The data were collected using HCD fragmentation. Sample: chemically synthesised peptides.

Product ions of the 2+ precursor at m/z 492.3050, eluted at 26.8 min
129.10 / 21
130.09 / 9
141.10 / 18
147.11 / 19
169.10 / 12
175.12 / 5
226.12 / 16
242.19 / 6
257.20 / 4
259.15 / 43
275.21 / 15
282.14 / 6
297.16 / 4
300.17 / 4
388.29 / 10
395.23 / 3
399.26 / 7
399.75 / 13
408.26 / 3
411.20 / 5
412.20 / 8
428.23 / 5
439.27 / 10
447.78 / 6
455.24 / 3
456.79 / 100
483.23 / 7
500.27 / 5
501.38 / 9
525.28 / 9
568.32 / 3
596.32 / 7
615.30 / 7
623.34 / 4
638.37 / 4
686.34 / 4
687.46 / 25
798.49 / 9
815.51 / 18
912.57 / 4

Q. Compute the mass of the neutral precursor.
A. Evaluating 2 × (m/z − 1.00728) gives 982.595 Da.

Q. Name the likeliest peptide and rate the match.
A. APQWIIKK
Est. probability: 0.99

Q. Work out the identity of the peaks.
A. 129.10 y1-H2O | 130.09 y1-NH3 | 141.10 a2 | 147.11 y1 | 169.10 b2 | 226.12 PQ internal | 242.19 IK internal | 257.20 y2-H2O | 275.21 y2 | 297.16 b3 | 300.17 WI internal | 388.29 y3 | 399.75 y6-NH3^2 | 408.26 y6^2 | 412.20 PQW internal | 428.23 QWI internal | 455.24 a4 | 456.79 y7^2 | 483.23 b4 | 501.38 y4 | 525.28 PQWI internal | 568.32 a5 | 596.32 b5 | 638.37 PQWII internal | 687.46 y5 | 798.49 y6-NH3 | 815.51 y6 | 912.57 y7

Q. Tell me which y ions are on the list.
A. y1, y2, y3, y4, y5, y6 and y7.